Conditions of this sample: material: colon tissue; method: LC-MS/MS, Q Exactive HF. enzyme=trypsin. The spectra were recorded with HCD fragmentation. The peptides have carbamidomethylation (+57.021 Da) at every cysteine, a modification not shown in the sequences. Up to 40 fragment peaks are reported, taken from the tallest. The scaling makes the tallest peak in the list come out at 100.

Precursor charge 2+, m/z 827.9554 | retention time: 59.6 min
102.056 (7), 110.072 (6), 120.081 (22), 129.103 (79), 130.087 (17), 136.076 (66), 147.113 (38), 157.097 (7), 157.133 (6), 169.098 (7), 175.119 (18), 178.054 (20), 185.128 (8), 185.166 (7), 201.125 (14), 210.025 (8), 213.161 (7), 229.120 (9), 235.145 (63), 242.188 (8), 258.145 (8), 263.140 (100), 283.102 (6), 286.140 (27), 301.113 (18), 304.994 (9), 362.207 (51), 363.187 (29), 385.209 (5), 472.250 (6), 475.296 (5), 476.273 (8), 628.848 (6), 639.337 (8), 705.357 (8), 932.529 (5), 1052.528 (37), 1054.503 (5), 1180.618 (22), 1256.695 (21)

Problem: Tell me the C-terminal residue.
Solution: Lysine, K.

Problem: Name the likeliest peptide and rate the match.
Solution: YVVLKGDQLYISEK, probability 0.99

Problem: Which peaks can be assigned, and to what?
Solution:
mz,ion
102.06,Imm-E
129.10,y_1-H2O
130.09,y_1-NH3
136.08,Imm-Y
147.11,y_1
185.17,VL-CO internal
201.13,IS internal
213.16,VL internal
235.15,a_2
242.19,LK internal
258.15,y_2-H2O
263.14,b_2
301.11,GDQ internal
362.21,b_3
363.19,y_3
475.30,b_4
476.27,y_4
639.34,y_5
1052.53,y_9
1180.62,y_10

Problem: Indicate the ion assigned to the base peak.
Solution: m/z 263.140 = b_2; the first 2 residues (YV), charge 1+.

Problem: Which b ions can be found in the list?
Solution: b2, b3 and b4.